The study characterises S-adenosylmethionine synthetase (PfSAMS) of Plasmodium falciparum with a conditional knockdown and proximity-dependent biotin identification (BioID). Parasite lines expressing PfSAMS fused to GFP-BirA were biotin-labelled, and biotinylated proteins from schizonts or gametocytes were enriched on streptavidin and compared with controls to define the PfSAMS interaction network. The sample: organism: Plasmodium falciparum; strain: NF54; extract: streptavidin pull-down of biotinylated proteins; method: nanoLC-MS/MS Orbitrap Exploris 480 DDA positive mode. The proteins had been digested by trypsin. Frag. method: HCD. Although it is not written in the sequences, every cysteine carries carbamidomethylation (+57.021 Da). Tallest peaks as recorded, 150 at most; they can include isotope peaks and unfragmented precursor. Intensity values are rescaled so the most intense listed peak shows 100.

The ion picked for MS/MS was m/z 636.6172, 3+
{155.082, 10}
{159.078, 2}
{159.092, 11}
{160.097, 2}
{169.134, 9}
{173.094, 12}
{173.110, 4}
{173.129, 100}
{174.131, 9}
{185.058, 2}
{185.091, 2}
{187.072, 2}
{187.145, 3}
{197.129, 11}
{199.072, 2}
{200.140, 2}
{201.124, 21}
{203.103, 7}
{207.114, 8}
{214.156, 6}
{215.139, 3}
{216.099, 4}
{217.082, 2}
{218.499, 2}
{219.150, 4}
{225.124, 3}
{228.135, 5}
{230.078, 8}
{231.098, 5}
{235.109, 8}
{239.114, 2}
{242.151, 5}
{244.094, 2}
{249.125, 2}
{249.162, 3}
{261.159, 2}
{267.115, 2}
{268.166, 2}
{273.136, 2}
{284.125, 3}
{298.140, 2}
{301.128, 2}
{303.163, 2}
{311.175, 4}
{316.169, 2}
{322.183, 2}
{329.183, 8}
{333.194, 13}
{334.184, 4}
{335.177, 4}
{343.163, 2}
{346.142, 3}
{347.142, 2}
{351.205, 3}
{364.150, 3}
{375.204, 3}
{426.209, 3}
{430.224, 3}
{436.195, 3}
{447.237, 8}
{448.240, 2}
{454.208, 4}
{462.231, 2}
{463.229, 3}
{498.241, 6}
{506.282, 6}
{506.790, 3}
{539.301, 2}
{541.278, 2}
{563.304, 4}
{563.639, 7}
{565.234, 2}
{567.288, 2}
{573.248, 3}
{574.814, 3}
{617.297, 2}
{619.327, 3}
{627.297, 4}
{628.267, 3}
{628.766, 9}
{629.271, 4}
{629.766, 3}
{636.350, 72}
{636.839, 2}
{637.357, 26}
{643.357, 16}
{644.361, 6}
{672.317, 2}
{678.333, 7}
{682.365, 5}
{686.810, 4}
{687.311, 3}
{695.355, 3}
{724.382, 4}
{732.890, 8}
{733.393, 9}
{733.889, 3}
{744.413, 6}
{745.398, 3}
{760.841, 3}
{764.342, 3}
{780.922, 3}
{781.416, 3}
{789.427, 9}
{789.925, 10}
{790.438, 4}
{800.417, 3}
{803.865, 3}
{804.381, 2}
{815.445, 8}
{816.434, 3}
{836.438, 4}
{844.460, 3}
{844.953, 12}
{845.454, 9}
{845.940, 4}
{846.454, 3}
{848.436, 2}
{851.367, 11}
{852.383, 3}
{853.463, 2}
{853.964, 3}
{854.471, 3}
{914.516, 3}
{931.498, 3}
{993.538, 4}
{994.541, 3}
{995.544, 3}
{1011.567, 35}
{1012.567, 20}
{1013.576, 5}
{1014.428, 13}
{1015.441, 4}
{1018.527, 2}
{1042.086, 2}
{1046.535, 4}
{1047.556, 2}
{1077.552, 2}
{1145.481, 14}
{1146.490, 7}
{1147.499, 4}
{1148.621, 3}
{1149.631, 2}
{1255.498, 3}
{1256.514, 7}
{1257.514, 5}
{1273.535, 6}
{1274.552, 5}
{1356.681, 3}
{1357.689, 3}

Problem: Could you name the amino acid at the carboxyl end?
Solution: Residue: lysine (K).

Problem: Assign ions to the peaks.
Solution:
1145.48 → y9
1014.43 → y8
173.09 → b2
851.37 → y7
155.08 → b2-H2O
628.77 → y10-NH3++
1146.49 → y9 M+1
1256.51 → y10-NH3
1273.54 → y10
498.24 → y4
1257.51 → y10-NH3 M+1
686.81 → y11++
629.27 → y10-NH3++ M+1
1147.50 → y9 M+2
335.18 → y3
803.87 → y13++
628.27 → y10-H2O++
573.25 → y9++
687.31 → y11++ M+1
284.13 → b3-H2O
764.34 → y6
617.30 → b6-H2O

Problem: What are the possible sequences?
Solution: ATESFVQMYSHEYGMK
Estimated confidence: confident, 99%
Probably mixed in: SLQLTNTHPVATPVNWK [z=3] - b2 201.12, b3 329.18, y2 333.19, y3 447.24, y5 643.36, y6 744.41, y7 815.45, y8 914.52, y9 1011.57, y10 1148.62